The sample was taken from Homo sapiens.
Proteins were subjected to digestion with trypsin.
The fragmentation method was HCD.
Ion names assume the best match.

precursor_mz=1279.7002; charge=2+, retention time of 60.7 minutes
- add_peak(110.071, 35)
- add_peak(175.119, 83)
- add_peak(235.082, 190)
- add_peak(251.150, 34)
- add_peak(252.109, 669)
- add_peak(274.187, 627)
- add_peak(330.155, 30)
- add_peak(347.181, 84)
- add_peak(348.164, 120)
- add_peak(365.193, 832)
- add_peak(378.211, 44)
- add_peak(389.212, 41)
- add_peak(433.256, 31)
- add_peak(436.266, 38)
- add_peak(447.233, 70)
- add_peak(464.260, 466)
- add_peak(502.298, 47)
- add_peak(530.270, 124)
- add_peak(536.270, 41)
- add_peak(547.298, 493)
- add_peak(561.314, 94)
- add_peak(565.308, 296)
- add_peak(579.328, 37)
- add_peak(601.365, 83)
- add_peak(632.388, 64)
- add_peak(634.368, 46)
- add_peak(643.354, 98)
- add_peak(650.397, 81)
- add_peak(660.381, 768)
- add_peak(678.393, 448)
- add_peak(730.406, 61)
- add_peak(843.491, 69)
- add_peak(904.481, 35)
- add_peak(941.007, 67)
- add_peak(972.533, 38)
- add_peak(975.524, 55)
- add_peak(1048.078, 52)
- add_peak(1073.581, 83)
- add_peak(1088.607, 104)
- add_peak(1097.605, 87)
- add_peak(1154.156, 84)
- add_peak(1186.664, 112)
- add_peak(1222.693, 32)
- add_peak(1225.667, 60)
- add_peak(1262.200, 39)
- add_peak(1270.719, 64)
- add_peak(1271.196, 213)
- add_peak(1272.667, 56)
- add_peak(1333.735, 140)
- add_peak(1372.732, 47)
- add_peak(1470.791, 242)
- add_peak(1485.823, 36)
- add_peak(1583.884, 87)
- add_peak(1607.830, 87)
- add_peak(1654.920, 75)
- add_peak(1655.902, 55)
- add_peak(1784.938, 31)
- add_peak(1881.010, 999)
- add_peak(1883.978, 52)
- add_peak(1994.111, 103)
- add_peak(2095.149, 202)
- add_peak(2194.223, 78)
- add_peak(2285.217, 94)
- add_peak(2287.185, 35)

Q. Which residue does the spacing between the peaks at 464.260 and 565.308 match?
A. The match is threonine (T): gap 101.048, residue mass 101.048.

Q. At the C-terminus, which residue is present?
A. The residue is arginine (R).

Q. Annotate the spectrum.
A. 175.119 [y1], 274.187 [y2], 389.212 [y3], 502.298 [y4], 601.365 [y5], 730.406 [y6], 843.491 [y7], 972.533 [y8], 1073.581 [y9], 1186.664 [y10], 1333.735 [y11], 1470.791 [y12], 1583.884 [y13], 1654.920 [y14], 1881.010 [y16], 941.007 [y16²⁺], 2095.149 [y18], 1048.078 [y18²⁺], 2194.223 [y19], 1097.605 [y19²⁺], 1154.156 [y20²⁺], 252.109 [b2], 365.193 [b3], 464.260 [b4], 565.308 [b5], 678.393 [b6], 904.481 [b8], 975.524 [b9], 1088.607 [b10], 1225.667 [b11], 1372.732 [b12], 1485.823 [b13], 2285.217 [b20], 235.082 [b2-NH3], 347.181 [b3-H2O], 348.164 [b3-NH3], 447.233 [b4-NH3], 547.298 [b5-H2O], 660.381 [b6-H2O], 436.266 [a4], 650.397 [a6], 1271.196 [precursor-NH3²⁺], 251.150 [HL internal], 110.071 [imm. H]

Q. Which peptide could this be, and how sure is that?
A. NHLVTLPEAIHFLTEIEVLDVR
Posterior probability: 99%

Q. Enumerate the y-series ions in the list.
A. y1, y2, y3, y4, y5, y6, y7, y8, y9, y10, y11, y12, y13, y14, y16, y18, y19 and y20.